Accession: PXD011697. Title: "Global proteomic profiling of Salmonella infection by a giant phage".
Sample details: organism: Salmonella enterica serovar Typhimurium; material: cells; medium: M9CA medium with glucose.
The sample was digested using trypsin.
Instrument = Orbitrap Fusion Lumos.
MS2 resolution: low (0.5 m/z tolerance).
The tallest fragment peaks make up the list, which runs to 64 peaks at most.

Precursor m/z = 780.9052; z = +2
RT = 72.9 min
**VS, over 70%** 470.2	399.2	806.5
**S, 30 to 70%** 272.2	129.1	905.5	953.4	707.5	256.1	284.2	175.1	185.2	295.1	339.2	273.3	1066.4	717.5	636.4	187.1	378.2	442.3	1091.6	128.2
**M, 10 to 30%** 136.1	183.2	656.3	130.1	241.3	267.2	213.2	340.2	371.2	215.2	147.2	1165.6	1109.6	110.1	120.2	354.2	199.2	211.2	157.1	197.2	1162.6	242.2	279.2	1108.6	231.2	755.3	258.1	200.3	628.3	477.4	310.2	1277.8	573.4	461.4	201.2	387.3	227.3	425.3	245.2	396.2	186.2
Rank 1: (+26.02)-AWDAWVVAGHAPVR
ID confidence: probable
Modified residues: an acetaldehyde adduct on the N-terminus
Error: -2.5 ppm
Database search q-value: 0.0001
Precursor neutral mass: 1559.796 Da
Stretches of unproven order: A1-W2, G9-H10, P12-V13
Assignments: 470.2 = b(4), 399.2 = b(3), 806.5 = y(8), 905.5 = y(9), 707.5 = y(7), 256.1 = a(2), 284.2 = b(2), 175.1 = y(1), 636.4 = y(6), 442.3 = y(4), 1091.6 = y(10), 656.3 = b(5), 267.2 = b(2)-NH3, 371.2 = y(3), 110.1 = imm. H, 354.2 = y(3)-NH3 or y(7)++, 157.1 = y(1)-H2O, 1162.6 = y(11), 755.3 = b(6), 628.3 = a(5), 1277.8 = y(12), 425.3 = y(4)-NH3